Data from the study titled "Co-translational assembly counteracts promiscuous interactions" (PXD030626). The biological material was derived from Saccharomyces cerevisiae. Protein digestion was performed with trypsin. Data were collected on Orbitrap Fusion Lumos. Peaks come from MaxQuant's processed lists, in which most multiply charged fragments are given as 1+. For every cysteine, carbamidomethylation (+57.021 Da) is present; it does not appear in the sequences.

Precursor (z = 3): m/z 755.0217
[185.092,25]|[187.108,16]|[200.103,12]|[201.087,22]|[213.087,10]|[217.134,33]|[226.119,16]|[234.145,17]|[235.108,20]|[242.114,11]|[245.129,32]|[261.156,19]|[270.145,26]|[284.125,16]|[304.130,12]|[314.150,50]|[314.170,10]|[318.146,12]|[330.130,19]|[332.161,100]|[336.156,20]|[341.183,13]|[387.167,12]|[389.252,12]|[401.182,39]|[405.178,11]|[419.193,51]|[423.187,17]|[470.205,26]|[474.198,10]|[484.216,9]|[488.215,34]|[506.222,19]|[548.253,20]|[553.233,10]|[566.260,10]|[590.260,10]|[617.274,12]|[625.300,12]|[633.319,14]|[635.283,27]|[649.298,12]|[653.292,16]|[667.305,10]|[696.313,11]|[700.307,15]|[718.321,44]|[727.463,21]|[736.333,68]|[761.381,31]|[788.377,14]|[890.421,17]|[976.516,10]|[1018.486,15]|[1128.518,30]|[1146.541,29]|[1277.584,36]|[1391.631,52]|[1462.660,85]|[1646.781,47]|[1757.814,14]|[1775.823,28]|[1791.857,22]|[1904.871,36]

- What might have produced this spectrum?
  VSTAEEALANMQQEQEDKNK 0.99

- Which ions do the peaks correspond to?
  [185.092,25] unknown|[187.108,16] b2|[200.103,12] unknown|[201.087,22] unknown|[213.087,10] unknown|[217.134,33] unknown|[226.119,16] unknown|[234.145,17] unknown|[235.108,20] unknown|[242.114,11] unknown|[245.129,32] unknown|[261.156,19] y2|[270.145,26] b3-H2O|[284.125,16] unknown|[304.130,12] unknown|[314.150,50] unknown|[314.170,10] int(EAL)|[318.146,12] unknown|[330.130,19] int(AEE)|[332.161,100] unknown|[336.156,20] unknown|[341.183,13] b4-H2O|[387.167,12] unknown|[389.252,12] y3|[401.182,39] unknown|[405.178,11] unknown|[419.193,51] unknown|[423.187,17] unknown|[470.205,26] unknown|[474.198,10] unknown|[484.216,9] unknown|[488.215,34] unknown|[506.222,19] unknown|[548.253,20] unknown|[553.233,10] unknown|[566.260,10] unknown|[590.260,10] unknown|[617.274,12] b6|[625.300,12] unknown|[633.319,14] y5|[635.283,27] unknown|[649.298,12] unknown|[653.292,16] unknown|[667.305,10] unknown|[696.313,11] y11(2+)|[700.307,15] unknown|[718.321,44] unknown|[727.463,21] unknown|[736.333,68] unknown|[761.381,31] y6|[788.377,14] y13(2+)|[890.421,17] y7|[976.516,10] unknown|[1018.486,15] y8|[1128.518,30] y9-H2O|[1146.541,29] y9|[1277.584,36] y10|[1391.631,52] y11|[1462.660,85] y12|[1646.781,47] y14|[1757.814,14] y15-H2O|[1775.823,28] y15|[1791.857,22] unknown|[1904.871,36] y16

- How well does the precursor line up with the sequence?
  theoretical_mz=755.0217; error=-0.1 ppm.

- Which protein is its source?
  Sterol regulatory element-binding protein ECM22 (ECM22, Q05958), residues 332 to 351.

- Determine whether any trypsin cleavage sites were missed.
  1 left uncut: after K18.